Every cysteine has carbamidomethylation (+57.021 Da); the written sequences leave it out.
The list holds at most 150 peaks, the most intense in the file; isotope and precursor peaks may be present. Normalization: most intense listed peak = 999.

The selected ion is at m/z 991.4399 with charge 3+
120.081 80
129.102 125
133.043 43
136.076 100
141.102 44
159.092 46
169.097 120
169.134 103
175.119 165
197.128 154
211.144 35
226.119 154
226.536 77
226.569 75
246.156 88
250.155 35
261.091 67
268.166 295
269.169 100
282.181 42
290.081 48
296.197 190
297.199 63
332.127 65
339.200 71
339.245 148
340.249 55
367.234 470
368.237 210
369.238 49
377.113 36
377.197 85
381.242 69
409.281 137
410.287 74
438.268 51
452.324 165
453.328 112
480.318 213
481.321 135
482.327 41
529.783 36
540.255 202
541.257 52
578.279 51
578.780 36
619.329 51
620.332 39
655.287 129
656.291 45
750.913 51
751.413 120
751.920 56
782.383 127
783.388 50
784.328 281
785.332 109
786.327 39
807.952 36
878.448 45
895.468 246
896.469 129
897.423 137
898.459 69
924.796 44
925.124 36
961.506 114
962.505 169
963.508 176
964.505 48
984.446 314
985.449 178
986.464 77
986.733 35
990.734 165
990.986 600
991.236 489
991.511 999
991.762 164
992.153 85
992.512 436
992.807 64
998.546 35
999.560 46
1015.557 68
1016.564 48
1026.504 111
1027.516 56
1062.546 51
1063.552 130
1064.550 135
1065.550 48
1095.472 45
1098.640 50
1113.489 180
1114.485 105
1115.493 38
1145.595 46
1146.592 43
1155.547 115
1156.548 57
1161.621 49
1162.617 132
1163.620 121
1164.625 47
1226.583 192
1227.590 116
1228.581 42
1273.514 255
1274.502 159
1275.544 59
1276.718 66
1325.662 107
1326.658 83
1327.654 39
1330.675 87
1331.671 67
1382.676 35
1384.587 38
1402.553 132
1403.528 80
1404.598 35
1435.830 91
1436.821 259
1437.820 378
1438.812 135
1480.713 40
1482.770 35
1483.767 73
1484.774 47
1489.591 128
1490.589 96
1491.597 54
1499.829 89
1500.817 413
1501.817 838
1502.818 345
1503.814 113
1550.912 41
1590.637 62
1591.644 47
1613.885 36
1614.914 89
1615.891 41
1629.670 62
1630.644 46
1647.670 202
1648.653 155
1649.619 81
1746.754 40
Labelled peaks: immonium F (120.081) | immonium C(cam) (133.043) | immonium Y (136.076) | y1+ (175.119) | b2-NH3+ (226.119) | y2+ (246.156) | int MEA (332.127) | int SEC (377.113) | y3+ (377.197) | y4+ (540.255) | y4+ isotope (541.257) | b9++ (578.279) | b9++ isotope (578.780) | b5+ (619.329) | b5+ isotope (620.332) | y5+ (655.287) | y5+ isotope (656.291) | b6+ (782.383) | b6+ isotope (783.388) | y6+ (784.328) | y6+ isotope (785.332) | b7-NH3+ (878.448) | b7+ (895.468) | b7+ isotope (896.469) | y7+ (897.423) | y8+ (984.446) | y8+ isotope (985.449) | b8+ (1026.504) | b8+ isotope (1027.516) | y9-H2O+ (1095.472) | y9+ (1113.489) | y9+ isotope (1114.485) | y9+ 2nd isotope (1115.493) | b9+ (1155.547) | b9+ isotope (1156.548) | b10+ (1226.583) | b10+ isotope (1227.590) | y10+ (1273.514) | b11+ (1325.662) | b11+ isotope (1326.658) | b11+ 2nd isotope (1327.654) | b12+ (1382.676) | y11+ (1402.553) | y12+ (1489.591) | y12+ isotope (1490.589) | y12+ 2nd isotope (1491.597) | y13+ (1590.637) | y13+ isotope (1591.644) | y14-H2O+ (1629.670) | y14-NH3+ (1630.644) | y14+ (1647.670)
Peptide matches:
1) KNQTFYIMEAVGTSECESIEDYMAR 99%
Mods: only the fixed ones | Chemical formula: C126H194N32O45S3 | Theoretical neutral mass: 2971.3038 Da | Mass error: -2.0 ppm | Intensity explained: 30% | Backbone bonds with an ion: 20 of 24 | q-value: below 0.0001 | Source protein: NADH:ubiquinone oxidoreductase, NADH-binding (51 kD) subunit (Ferpe_0861, H9UBT2) | Location: 150-174 | Organism: Fervidobacterium pennivorans | Precursor neutral mass: 2971.298 Da | Peptide ends: one end was not made by the enzyme | Stretches of unproven order: K1-F5

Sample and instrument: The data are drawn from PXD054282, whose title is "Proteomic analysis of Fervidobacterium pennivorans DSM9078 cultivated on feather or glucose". Species: Fervidobacterium pennivorans DSM 9078. Recorded for this sample: strain: DSM 9078; genome: CP003260. Digestion was done with trypsin. Spectra from Orbitrap Exploris 480.